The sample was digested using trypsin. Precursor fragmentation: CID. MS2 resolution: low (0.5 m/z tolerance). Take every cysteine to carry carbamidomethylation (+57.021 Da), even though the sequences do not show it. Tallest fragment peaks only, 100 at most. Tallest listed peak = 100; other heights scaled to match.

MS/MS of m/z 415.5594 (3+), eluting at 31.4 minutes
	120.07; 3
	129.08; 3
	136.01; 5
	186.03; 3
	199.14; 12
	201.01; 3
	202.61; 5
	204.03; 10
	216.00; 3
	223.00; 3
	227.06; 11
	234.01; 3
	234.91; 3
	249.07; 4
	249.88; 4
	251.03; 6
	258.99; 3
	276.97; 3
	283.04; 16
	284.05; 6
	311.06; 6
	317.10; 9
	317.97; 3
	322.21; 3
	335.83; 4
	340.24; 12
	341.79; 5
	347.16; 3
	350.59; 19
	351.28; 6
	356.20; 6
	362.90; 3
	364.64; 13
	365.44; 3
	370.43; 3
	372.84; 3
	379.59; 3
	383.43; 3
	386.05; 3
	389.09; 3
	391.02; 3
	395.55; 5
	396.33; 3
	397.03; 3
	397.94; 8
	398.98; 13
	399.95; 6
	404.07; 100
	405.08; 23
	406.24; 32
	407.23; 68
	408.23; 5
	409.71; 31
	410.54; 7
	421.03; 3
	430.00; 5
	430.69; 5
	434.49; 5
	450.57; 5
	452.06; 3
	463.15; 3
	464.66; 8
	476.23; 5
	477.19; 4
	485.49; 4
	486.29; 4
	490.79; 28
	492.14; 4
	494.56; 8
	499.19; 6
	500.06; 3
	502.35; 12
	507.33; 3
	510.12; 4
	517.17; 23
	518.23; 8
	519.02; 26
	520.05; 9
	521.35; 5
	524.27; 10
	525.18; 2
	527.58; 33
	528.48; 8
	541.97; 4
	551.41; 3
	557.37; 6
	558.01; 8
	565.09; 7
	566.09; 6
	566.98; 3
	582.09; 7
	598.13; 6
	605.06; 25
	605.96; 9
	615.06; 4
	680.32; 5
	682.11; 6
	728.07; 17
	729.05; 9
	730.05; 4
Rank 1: LQHGEYISLGK (99%)
Mods: none
Chemical formula: C56H89N15O17
Calculated monoisotopic mass: 1243.6561 Da
Bond coverage: 6 of 10
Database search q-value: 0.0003
Precursor neutral mass: 1243.656 Da
Stretches of unproven order: L1-Q2, H3-E5, G10-K11
Fragment matches: 404.07 [y4+], 409.71 [parent-H2O+++], 517.17 [y5+], 728.07 [b6+], 283.04 [b5++], 364.64 [b6++], 502.35 [y9++], 204.03 [y2+], 729.05 [b6+ M+1], 317.10 [y3+], 518.23 [y5+ M+1], 565.09 [b5+], 680.32 [y6+], 136.01 [imm(Y)]